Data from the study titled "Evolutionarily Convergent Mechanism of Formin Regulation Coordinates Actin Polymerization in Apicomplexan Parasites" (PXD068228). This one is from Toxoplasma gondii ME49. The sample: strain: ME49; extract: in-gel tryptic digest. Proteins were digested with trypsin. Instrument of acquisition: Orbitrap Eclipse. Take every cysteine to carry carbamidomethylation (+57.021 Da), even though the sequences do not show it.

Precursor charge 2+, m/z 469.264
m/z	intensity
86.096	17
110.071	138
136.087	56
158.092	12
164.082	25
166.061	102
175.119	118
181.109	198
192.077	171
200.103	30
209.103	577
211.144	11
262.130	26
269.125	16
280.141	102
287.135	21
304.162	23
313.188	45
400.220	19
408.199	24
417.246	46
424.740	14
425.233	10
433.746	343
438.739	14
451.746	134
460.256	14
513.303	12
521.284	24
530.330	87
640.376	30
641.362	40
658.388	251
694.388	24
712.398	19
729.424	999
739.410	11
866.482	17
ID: AHAQLIER [99%]
Elemental formula: C40H68N14O12 | Calculated monoisotopic mass: 936.5141 Da | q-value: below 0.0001
Peak annotations:
y1: 175.119
y2: 304.162
y3: 417.246
y4: 530.330
y5: 658.388
y6: 729.424
y7: 866.482
y7^2: 433.746
b2: 209.103
b3: 280.141
b4: 408.199
b5: 521.284
y1-NH3: 158.092
y2-NH3: 287.135
y3-NH3: 400.220
y4-NH3: 513.303
y5-H2O: 640.376
y5-NH3: 641.362
y6-NH3: 712.398
y7-H2O^2: 424.740
y7-NH3^2: 425.233
b3-H2O: 262.130
a2: 181.109
precursor-H2O^2: 460.256
int(AQ): 200.103
int(AQL): 313.188
immonium L/I: 86.096
immonium H: 110.071